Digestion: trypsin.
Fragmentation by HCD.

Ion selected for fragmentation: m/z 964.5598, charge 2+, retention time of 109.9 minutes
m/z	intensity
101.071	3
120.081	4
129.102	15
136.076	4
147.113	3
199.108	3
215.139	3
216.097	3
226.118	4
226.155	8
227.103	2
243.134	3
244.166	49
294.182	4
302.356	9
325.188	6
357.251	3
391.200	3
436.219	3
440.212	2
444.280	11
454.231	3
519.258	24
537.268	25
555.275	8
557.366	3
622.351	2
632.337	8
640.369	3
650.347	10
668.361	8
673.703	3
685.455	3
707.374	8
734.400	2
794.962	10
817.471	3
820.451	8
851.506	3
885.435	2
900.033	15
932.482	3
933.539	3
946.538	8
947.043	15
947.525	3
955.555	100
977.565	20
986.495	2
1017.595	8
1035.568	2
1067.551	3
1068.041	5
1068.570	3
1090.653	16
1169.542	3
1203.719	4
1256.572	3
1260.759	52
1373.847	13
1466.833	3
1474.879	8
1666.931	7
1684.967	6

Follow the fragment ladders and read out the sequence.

Precursor m/z 964.5598, charge 2+, neutral mass 1927.105 Da.

In the y series, reading runs from the C-terminus and begins at water plus a proton (19.018):
y1 147.113: +128.095 = K
y2 244.166: +97.053 = P
y3 357.251: +113.085 = L/I
y4 444.280: +87.029 = S
y5 557.366: +113.086 = L/I
y6 685.455: +128.089 = K
y8 977.565: +292.110 = possibly E + Y (order not shown)
y9 1090.653: +113.088 = L/I
y10 1203.719: +113.066 = L/I
y11 1260.759: +57.040 = G
y12 1373.847: +113.088 = L/I
y13 1474.879: +101.032 = T
Taking the last y ion from MH+ leaves 453.23 = an unresolved gap

Reading the b ions from the N-terminus, with a proton (1.007) as the start:
b2 227.103: +226.096 = possibly E + P (order not shown)
b4 454.231: +227.128 = possibly A + R, or L/I + N, or Q + V (order not shown)
b5 555.275: +101.044 = T
b6 668.361: +113.086 = L/I
b(n) 1684.967: +1016.606 = an unresolved gap
From: last b ion; to: whole peptide (MH+ - H2O); difference: 225.13 = possibly K + P (order not shown)

These singly charged ions give only part of the sequence: [226.096][227.128]TLGLL[292.110]KLSLPK. Read L as L or I.

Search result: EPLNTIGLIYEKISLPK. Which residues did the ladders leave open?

EP weighs 226.095, for the gap of 226.096.
LN weighs 227.127, for the gap of 227.128.
YE weighs 292.106, for the gap of 292.110.
The whole peptide comes to 1927.103 Da, against 1927.105 measured.

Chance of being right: 0.99
Peak identities: 129.102 -> y1-H2O, 136.076 -> imm Y, 147.113 -> y1, 199.108 -> a2, 215.139 -> int(TI), 216.097 -> int(NT), 226.155 -> y2-H2O, 227.103 -> b2, 244.166 -> y2, 325.188 -> int(PLN), 357.251 -> y3, 436.219 -> b4-H2O, 444.280 -> y4, 454.231 -> b4, 537.268 -> b5-H2O, 555.275 -> b5, 557.366 -> y5, 640.369 -> a6, 650.347 -> b6-H2O, 668.361 -> b6, 685.455 -> y6, 707.374 -> b7-H2O, 734.400 -> b13-NH3²⁺, 794.962 -> y14²⁺, 820.451 -> b8-H2O, 851.506 -> y15²⁺, 900.033 -> y16²⁺, 933.539 -> b9-H2O, 955.555 -> parent-H2O²⁺, 977.565 -> y8, 1090.653 -> y9, 1203.719 -> y10, 1260.759 -> y11, 1373.847 -> y12, 1466.833 -> b13-H2O, 1474.879 -> y13, 1666.931 -> b15-H2O, 1684.967 -> b15